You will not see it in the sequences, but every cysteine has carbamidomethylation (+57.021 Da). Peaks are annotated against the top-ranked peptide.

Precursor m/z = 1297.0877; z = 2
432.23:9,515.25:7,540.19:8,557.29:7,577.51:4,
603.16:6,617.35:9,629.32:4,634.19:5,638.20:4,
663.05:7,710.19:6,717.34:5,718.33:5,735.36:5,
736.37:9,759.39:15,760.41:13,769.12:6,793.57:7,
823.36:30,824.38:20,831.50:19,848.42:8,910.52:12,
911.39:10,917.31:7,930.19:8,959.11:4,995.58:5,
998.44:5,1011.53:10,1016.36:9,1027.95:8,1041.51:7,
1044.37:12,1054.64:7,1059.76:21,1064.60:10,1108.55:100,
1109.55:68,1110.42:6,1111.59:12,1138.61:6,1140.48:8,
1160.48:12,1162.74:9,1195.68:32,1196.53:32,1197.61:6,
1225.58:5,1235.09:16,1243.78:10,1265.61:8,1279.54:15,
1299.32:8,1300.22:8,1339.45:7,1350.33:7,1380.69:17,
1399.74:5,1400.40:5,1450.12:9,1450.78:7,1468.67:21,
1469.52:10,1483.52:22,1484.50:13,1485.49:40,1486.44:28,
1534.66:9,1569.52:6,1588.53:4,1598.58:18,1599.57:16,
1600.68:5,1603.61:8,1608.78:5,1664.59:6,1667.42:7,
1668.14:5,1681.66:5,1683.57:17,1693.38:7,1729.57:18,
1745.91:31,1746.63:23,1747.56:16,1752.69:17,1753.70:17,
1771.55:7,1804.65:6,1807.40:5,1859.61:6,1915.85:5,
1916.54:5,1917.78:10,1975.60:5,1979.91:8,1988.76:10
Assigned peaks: 432.23: y4, 823.36: y7, 910.52: y8, 1011.53: y9, 1108.55: y10, 1195.68: y11, 1483.52: y13, 1598.58: y14, 1745.91: y15, 1915.85: y17, 1140.48: y20(2+), 735.36: b7, 848.42: b8, 995.58: b9, 1485.49: b13, 1683.57: b15, 717.34: b7-18, 831.50: b8-17, 1468.67: b13-17, 1752.69: b16-18, 824.38: y7 M+1, 1109.55: y10 M+1, 1469.52: b13-17 M+1, 1484.50: y13 M+1, 1486.44: b13 M+1, 1599.57: y14 M+1
Candidate: ALEYSNGIFDCQSPTSPFM(+15.99)GSLR (99%)
PTMs: oxidation on M19
Monoisotopic mass: 2592.1625 Da
Matched intensity: 47%
Protein match: Liprin-beta-1 (PPFIBP1, Q86W92)
Protein's organism: Homo sapiens

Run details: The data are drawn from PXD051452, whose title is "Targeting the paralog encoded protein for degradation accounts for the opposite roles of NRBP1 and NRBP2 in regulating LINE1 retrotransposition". Species sampled: Homo sapiens. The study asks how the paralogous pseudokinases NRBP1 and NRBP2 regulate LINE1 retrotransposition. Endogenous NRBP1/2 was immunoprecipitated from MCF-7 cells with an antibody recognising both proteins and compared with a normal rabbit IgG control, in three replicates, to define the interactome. Cleaved with trypsin. Fragment masses are of low resolution, good to about 0.5 m/z.